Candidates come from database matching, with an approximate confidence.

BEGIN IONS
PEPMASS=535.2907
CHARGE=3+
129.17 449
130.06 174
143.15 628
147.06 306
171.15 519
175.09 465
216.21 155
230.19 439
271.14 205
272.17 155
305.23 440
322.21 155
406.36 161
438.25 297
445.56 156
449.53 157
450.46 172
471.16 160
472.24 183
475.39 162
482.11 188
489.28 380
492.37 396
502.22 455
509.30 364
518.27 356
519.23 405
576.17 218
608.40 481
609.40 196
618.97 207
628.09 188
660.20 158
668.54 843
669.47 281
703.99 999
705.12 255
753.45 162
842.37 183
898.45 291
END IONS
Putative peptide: VAVVRT(+79.97)PPKSPSASK (0.80) or VAVVRTPPKS(+79.97)PSASK (0.20)
The site of the modification is ambiguous.
Protein's organism: Mus musculus; Measured neutral mass: 1602.850 Da
Peak identities (best match):
y1: 147.06
y3: 305.23
y5: 489.28
y6: 576.17
y9: 898.45
y9^2: 449.53
y12^3: 445.56
b2: 171.15
y1-18: 129.17
y5-18: 471.16
y5-17: 472.24
y14-98^2: 703.99
b6-98: 608.40
b10-98^2: 509.30
a2: 143.15
b6-98 13C: 609.40

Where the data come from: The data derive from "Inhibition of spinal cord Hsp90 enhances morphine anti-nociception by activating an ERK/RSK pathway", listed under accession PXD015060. The analysed material came from Mus musculus. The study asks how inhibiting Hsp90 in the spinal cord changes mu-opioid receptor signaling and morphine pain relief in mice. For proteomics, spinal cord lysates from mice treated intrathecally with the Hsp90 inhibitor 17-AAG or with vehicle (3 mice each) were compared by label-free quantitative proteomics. Experimental condition: material: spinal cord lysate; extract: SDS-PAGE gel slice, in-gel trypsin digest. Instrument of acquisition: Orbitrap Fusion Lumos. Fragment m/z values are accurate only to about 0.5.